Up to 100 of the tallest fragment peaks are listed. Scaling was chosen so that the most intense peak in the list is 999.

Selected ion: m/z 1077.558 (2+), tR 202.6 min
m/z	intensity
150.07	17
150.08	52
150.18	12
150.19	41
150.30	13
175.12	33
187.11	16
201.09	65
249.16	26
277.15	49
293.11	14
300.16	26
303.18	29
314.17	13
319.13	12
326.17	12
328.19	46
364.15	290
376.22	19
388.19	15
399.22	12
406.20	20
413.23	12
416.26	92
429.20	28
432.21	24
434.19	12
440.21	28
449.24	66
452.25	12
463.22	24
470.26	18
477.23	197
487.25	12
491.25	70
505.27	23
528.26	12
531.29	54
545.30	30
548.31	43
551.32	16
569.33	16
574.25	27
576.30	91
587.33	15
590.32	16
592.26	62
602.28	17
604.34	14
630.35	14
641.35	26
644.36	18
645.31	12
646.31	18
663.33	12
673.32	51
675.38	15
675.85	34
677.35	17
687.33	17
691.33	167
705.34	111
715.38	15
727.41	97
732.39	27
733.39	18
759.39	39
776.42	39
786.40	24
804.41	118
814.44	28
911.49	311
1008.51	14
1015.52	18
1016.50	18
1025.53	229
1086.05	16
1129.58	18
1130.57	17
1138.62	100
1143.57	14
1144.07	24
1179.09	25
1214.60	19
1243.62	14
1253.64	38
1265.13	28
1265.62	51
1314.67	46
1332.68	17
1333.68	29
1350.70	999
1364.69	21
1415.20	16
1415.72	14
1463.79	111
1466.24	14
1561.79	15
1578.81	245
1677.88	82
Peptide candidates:
1. AEYLVDLPDINPSPVDLQR (confidence 0.99)
Calculated mass: 2153.1004 Da | Explained intensity: 77% | Bond coverage: 17 of 18 | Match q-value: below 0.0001 | Observed mass: 2153.101 Da | Order not shown by the fragments: A1-E2
Peak assignments: [(175.12, "y1"), (201.09, "b2"), (249.16, "internal YL-CO"), (277.15, "internal YL"), (293.11, "internal EY"), (303.18, "y2"), (326.17, "internal DLP"), (328.19, "internal LVD"), (364.15, "b3"), (376.22, "internal YLV"), (388.19, "internal EYL-H2O"), (406.20, "internal EYL"), (416.26, "y3"), (440.21, "internal PDIN"), (449.24, "a4"), (477.23, "b4"), (491.25, "internal YLVD"), (505.27, "internal EYLV"), (531.29, "y4"), (548.31, "a5"), (576.30, "b5"), (630.35, "y5"), (663.33, "a6"), (673.32, "b6-H2O"), (675.85, "y12++"), (691.33, "b6"), (727.41, "y6"), (732.39, "y13++"), (776.42, "a7"), (786.40, "b7-H2O"), (804.41, "b7"), (814.44, "y7"), (911.49, "y8"), (1008.51, "y9-NH3"), (1016.50, "b9"), (1025.53, "y9"), (1129.58, "b10"), (1138.62, "y10"), (1243.62, "b11"), (1253.64, "y11"), (1332.68, "y12-H2O"), (1333.68, "y12-NH3"), (1350.70, "y12"), (1463.79, "y13"), (1561.79, "y14-NH3"), (1578.81, "y14"), (1677.88, "y15")]

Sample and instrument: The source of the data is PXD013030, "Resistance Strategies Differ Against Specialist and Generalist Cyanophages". Sample conditions: organism: Synechococcus; treatment: uninfected. Digestion enzyme: trypsin. Which instrument and fragmentation? Q Exactive and HCD.